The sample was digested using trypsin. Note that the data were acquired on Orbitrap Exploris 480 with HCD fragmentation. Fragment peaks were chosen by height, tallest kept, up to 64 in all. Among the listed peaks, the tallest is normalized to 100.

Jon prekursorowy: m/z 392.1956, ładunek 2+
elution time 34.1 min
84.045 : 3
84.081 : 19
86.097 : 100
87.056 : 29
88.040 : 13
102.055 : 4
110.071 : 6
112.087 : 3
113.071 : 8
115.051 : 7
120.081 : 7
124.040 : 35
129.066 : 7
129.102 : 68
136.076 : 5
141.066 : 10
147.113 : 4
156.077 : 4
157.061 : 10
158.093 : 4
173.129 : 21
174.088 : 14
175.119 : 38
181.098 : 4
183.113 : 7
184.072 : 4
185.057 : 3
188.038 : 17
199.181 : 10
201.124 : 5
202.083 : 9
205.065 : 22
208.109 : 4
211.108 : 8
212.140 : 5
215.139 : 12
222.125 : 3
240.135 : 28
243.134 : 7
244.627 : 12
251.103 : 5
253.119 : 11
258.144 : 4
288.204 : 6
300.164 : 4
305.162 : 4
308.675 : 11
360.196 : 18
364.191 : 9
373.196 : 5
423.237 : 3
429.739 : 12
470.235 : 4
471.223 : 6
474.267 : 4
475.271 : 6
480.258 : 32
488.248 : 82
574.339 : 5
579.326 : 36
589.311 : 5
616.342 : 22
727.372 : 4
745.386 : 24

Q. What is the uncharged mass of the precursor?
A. With 1.00728 as the proton mass, (m/z − 1.00728) × 2 = 782.377 Da.

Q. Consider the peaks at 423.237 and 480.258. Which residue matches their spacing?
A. The peaks are 57.021 apart, matching glycine (G) with residue mass 57.021.

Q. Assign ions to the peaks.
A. 112.087 is imm(R-NH3), 120.081 is imm(F), 141.066 is b2-CH4SO, 158.093 is y1-NH3, 175.119 is y1, 205.065 is b2, 240.135 is b3-CH4SO, 305.162 is y2-NH3, 360.196 is p-CH4SO 2+, 423.237 is y3, 480.258 is y4, 579.326 is y5

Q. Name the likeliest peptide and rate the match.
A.
- GM[Oxidation]VGTFR, 0.95